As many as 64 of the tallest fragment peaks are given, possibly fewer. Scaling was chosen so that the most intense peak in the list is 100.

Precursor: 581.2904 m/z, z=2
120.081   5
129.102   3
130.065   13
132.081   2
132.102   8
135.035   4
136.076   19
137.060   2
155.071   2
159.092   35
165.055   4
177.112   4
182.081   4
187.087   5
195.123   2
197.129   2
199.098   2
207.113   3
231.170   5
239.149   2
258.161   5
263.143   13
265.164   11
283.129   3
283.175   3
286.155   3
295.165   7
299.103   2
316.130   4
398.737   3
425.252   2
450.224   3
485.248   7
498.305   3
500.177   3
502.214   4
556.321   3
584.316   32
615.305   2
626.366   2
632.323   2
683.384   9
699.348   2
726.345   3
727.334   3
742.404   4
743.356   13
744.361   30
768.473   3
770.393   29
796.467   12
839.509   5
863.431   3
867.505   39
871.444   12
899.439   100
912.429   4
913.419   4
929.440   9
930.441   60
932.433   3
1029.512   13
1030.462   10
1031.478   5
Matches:
#1 REAQVWEML	99%
Calculated mass: 1160.5648 Da; Share of listed intensity explained: 40%; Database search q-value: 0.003; Protein: Melanoma-associated antigen F1 (MAGEF1, Q9HAY2); Order not shown by the fragments: R1-E2, A3-Q4
Fragment ions: 132.102 = y1; 159.092 = immonium W; 263.143 = y2; 286.155 = b2; 450.224 = b7^2+; 485.248 = b4; 556.321 = a5; 584.316 = b5; 742.404 = a6; 770.393 = b6; 871.444 = a7; 899.439 = b7

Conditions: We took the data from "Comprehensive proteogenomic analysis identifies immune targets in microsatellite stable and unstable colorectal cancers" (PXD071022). Organism of origin: Homo sapiens. Enzyme field: none; sample not digested. The mass spectrometer was Orbitrap Ascend.